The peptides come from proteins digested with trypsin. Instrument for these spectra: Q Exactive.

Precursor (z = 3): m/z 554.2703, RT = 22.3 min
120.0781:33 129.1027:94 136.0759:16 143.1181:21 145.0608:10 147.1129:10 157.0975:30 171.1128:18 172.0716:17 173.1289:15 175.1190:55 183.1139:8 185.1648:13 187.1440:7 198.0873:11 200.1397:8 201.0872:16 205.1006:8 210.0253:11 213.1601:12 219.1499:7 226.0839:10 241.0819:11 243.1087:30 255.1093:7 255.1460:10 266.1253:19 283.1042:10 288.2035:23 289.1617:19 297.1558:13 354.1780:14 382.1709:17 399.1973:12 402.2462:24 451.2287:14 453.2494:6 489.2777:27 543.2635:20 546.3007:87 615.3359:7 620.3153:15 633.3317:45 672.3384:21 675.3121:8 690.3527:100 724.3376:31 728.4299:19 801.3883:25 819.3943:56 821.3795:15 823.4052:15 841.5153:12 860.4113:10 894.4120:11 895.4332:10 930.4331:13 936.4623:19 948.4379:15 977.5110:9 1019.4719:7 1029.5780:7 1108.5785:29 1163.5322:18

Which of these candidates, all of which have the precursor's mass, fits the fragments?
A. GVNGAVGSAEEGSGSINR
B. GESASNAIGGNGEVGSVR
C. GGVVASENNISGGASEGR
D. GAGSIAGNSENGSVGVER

Which one? A, GVNGAVGSAEEGSGSINR. Matched b and y ions per candidate: 13 for A, 1 for B, 2 for C and 1 for D.

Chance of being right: 99%
Peaks accounted for: 175.12 y1 | 289.16 y2 | 402.25 y3 | 489.28 y4 | 546.30 y5 | 633.33 y6 | 690.35 y7 | 819.39 y8 | 948.44 y9 | 1019.47 y10 | 1163.53 y12 | 157.10 b2 | 399.20 b5 | 672.34 y7-18 | 801.39 y8-18 | 930.43 y9-18 | 382.17 b5-17 | 129.10 a2 | 143.12 internal-AV-28 | 145.06 internal-GS | 171.11 internal-AV | 172.07 internal-NG | 201.09 internal-AE | 243.11 internal-NGA